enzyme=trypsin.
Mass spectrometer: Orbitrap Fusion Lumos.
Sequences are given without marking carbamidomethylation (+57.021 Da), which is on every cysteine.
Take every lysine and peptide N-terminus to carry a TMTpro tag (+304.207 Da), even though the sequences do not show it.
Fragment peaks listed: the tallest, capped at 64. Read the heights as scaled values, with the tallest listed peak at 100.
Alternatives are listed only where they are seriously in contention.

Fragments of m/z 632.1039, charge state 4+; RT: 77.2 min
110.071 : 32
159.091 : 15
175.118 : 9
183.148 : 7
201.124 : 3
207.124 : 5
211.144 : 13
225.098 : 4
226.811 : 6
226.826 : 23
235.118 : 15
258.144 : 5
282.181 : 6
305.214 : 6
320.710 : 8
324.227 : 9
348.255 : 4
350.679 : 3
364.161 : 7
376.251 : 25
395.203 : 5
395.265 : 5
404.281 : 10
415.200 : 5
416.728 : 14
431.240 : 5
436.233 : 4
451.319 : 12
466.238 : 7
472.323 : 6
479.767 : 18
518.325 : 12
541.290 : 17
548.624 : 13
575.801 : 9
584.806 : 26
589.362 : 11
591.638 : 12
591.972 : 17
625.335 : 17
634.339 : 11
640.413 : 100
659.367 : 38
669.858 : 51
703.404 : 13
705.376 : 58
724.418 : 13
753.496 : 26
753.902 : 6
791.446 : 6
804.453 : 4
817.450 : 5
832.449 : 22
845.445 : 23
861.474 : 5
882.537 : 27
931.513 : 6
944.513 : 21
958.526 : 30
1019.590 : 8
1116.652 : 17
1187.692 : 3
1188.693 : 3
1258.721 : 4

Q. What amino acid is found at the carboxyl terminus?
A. Arginine, symbol R.

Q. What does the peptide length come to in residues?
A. 21 residues.

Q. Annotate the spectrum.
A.
| m/z | ion |
|---|---|
| 175.118 | y1 +R |
| 472.323 | y4 +LLA |
| 640.413 | y6 +PA |
| 320.710 | y6^2+ |
| 753.496 | y7 +L |
| 882.537 | y8 +E |
| 1019.590 | y9 +H |
| 1116.652 | y10 +P |
| 1187.692 | y11 +A |
| 1258.721 | y12 +A |
| 791.446 | y15^2+ +HSV |
| 376.251 | b1 +A |
| 659.367 | b4 +PGE |
| 845.445 | b5 +W |
| 944.513 | b6 +V |
| 541.290 | b7^2+ +H |
| 584.806 | b8^2+ +S |
| 634.339 | b9^2+ +V |
| 669.858 | b10^2+ +A |
| 705.376 | b11^2+ +A |
| 753.902 | b12^2+ +P |
| 548.624 | b13^3+ +H |
| 591.638 | b14^3+ +E |
| 575.801 | b8-H2O^2+ |
| 625.335 | b9-H2O^2+ |
| 348.255 | a1 |
| 817.450 | a5 |
| 183.148 | internal-LP-CO |
| 207.124 | internal-PH-CO |
| 211.144 | internal-LP |
| 225.098 | internal-HS |
| 235.118 | internal-PH |
| 258.144 | internal-SVA |
| 282.181 | internal-LPA |
| 364.161 | internal-PHE |
| 395.203 | internal-HSVA |
| 395.265 | internal-LPAL |
| 415.200 | internal-EWV |
| 110.071 | H immonium |
| 159.091 | W immonium |
| 305.214 | whole tag |
| 591.972 | b14^3+ isotope |
| 1188.693 | y11 isotope |

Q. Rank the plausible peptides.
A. APGEWVHSVAAPHELPALLAR
Certainty: 99%

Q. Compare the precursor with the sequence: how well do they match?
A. Using the theoretical m/z of 632.1042, one obtains an error of -0.4 ppm.

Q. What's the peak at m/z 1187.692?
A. Ion y11 is the peak at m/z 1187.692: the last 11 residues (APHELPALLAR), charge 1+.